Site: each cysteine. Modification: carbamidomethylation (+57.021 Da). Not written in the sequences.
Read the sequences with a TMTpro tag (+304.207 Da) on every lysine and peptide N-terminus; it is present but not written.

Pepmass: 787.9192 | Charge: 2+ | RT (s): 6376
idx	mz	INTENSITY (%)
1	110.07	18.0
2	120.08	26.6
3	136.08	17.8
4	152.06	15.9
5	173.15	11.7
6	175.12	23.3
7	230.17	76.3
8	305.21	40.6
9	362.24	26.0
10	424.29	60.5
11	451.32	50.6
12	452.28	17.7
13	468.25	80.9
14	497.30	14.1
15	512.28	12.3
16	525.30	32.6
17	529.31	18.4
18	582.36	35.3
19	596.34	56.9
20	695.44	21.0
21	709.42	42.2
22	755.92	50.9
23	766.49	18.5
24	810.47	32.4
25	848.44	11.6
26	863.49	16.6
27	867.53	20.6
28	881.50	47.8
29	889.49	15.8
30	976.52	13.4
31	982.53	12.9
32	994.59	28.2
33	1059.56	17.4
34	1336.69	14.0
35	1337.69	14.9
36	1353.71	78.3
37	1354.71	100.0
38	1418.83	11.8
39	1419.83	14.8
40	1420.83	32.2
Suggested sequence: FM(+15.99)SFVNPLSGR
How sure: 0.99
Calculated mass: 1573.8247 Da | Error: -0.6 ppm | Matched intensity: 25% | Backbone bonds with an ion: 5 of 10 | Protein: Myozenin-2 (MYOZ2, Q9NPC6) | Protein positions: 219-229 | Protein's organism: Homo sapiens | Stretches of unproven order: F4-N6, P7-G10
Identified fragments: {"120.08": "imm(F)", "175.12": "y1", "305.21": "intact tag", "424.29": "a1", "452.28": "b1", "512.28": "y5-NH3", "529.31": "y5", "755.92": "precursor-CH4SO++", "889.49": "y8", "976.52": "y9", "982.53": "b6-CH4SO", "1059.56": "y10-CH4SO"}
Likely interfering peptide: GYALTAIMK (2+, m/z 788.47): y1 451.32, b2 525.30, y2 582.36, b3 596.34, y3 695.44, b4 709.42, y4 766.49, b5 810.47, y5 867.53, b6 881.50, b7 994.59

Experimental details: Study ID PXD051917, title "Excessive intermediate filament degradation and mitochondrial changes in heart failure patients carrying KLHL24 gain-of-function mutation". The sample analysed here came from Homo sapiens. Enzymatic digestion was performed using trypsin. Note that the data were acquired on Orbitrap Exploris 480 with HCD fragmentation.